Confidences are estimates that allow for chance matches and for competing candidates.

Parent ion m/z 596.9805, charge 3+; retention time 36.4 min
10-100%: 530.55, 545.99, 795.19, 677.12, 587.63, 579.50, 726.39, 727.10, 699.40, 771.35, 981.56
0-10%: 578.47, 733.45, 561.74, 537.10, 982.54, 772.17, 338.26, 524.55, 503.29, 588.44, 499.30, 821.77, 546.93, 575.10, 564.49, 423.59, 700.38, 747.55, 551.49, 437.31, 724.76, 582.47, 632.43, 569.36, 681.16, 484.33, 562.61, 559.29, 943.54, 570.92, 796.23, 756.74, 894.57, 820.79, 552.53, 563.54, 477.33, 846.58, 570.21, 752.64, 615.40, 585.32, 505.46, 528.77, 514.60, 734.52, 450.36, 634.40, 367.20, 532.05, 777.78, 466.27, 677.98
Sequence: TVHVFDPFLTEERAK
Est. probability: 0.99
Modified residues: none
Elemental formula: C82H125N21O24
Calculated mass: 1787.9206 Da
Precursor error: -0.5 ppm
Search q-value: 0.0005
Source protein: D-3-phosphoglycerate dehydrogenase (serA, P35136)
Position in protein: 163-177
Measured neutral mass: 1787.920 Da
Specificity: one end was not made by the enzyme
Residues the ladder does not order: T1-V2, F5-D6, P7-F8, E12-K15
Fragment matches:
530.55	y13+++
545.99	y9++
795.19	y13++
677.12	y11++
579.50	b10++
726.39	y12++
699.40	b6
733.45	y6
338.26	b3
503.29	y4
700.38	b6 iso1
437.31	b4
632.43	y5
943.54	b8
846.58	y7
734.52	y6 iso1

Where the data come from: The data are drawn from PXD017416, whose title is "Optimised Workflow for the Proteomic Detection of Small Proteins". The sample analysed here came from Bacillus subtilis subsp. subtilis str. 168. Digest: trypsin. MS2 fragmentation method: CID. Fragment m/z values are accurate only to about 0.5.